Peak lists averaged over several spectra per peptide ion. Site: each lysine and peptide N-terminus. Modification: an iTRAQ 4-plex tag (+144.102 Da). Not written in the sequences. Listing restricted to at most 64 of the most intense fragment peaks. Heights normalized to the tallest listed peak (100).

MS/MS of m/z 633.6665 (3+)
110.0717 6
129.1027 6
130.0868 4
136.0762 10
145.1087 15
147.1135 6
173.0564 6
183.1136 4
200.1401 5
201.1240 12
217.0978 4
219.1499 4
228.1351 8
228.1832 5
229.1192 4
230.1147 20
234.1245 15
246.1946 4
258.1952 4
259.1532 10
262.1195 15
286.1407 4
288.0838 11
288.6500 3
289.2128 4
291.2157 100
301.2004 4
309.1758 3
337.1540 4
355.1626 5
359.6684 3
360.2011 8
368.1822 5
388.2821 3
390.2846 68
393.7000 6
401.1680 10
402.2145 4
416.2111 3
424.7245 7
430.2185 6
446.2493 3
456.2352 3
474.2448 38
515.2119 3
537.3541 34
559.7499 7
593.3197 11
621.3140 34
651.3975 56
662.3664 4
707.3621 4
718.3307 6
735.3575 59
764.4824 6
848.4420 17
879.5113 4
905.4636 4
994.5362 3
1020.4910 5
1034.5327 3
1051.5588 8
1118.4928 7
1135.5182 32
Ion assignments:
* 291.2157 = y1 +K
* 390.2846 = y2 +V
* 537.3541 = y3 +F
* 651.3975 = y4 +N
* 764.4824 = y5 +I
* 879.5113 = y6 +D
* 994.5362 = y7 +D
* 1051.5588 = y8 +G
* 259.1532 = b1 +N
* 360.2011 = b2 +T
* 474.2448 = b3 +N
* 621.3140 = b4 +F
* 735.3575 = b5 +N
* 848.4420 = b6 +L
* 905.4636 = b7 +G
* 1020.4910 = b8 +D
* 1135.5182 = b9 +D
* 1034.5327 = y8-NH3
* 456.2352 = b3-H2O
* 718.3307 = b5-NH3
* 1118.4928 = b9-NH3
* 446.2493 = a3
* 593.3197 = a4
* 707.3621 = a5
* 173.0564 = internal GD
* 200.1401 = internal NL-CO
* 201.1240 = internal DI-CO
* 228.1351 = internal NL
* 229.1192 = internal DI
* 234.1245 = internal NF-CO
* 262.1195 = internal NF
* 286.1407 = internal LGD
* 288.0838 = internal GDD
* 401.1680 = internal LGDD
* 145.1087 = cleaved tag
Top hit: NTNFNLGDDINFVK
Est. probability: 0.99
Molecular formula: C79[13C]6H131N21[15N]2O26 | Calculated mass: 1897.9778 Da | Share of listed intensity explained: 81%

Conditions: Species sampled: Plasmodium falciparum. Precursors were fragmented using HCD.